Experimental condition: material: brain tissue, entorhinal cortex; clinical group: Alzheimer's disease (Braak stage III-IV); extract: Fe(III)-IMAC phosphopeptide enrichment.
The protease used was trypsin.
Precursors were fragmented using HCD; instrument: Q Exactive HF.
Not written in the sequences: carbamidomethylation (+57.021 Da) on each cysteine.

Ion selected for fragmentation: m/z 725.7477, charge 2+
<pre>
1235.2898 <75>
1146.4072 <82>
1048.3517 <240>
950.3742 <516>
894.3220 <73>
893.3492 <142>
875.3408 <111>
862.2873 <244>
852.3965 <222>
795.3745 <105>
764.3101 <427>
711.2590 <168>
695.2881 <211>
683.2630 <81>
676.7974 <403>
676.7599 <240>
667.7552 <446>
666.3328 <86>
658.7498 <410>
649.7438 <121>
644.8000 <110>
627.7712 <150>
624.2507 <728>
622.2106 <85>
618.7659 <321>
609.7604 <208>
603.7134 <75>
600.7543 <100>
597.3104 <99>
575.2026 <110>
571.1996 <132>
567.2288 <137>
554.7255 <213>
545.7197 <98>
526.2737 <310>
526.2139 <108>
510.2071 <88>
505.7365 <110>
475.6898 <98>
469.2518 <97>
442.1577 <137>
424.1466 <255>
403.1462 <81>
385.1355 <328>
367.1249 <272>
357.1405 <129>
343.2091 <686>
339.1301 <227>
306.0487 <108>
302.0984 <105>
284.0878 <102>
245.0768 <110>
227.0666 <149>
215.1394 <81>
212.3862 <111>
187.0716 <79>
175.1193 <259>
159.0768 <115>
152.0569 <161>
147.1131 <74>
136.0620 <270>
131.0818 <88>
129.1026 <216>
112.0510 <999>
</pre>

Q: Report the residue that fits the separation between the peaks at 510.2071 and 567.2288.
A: The interval measures 57.0217 and matches glycine (G), residue mass 57.0215.

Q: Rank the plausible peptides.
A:
1) EDGTGES[+79.9663]AGGS[+79.9663]PAR (0.99)

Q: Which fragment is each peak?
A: y6 (624.2507); y3 (343.2091); y10-H3PO4 (950.3742); y8-H3PO4 (764.3101); b4-H2O (385.1355); y6-H3PO4 (526.2737); y1 (175.1193); y8 (862.2873); prec-H3PO4^2 (676.7599); y10 (1048.3517); y12-H3PO4^2 (554.7255); y7 (695.2881); b2-H2O (227.0666); y9-H3PO4 (893.3492); y5 (567.2288); b5-H2O (442.1577); b6-H2O (571.1996); GT internal (159.0768); y11^2 (575.2026); b2 (245.0768); y11-H3PO4^2 (526.2139); b3 (302.0984); b3-H2O (284.0878); y7-H3PO4 (597.3104); y10-H3PO4^2 (475.6898); y5-H3PO4 (469.2518); GT-CO internal (131.0818); y4 (510.2071); b4 (403.1462); GE internal (187.0716); y12^2 (603.7134)

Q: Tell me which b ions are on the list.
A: b2, b3 and b4.

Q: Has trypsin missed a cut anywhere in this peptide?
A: Missed cleavages: none.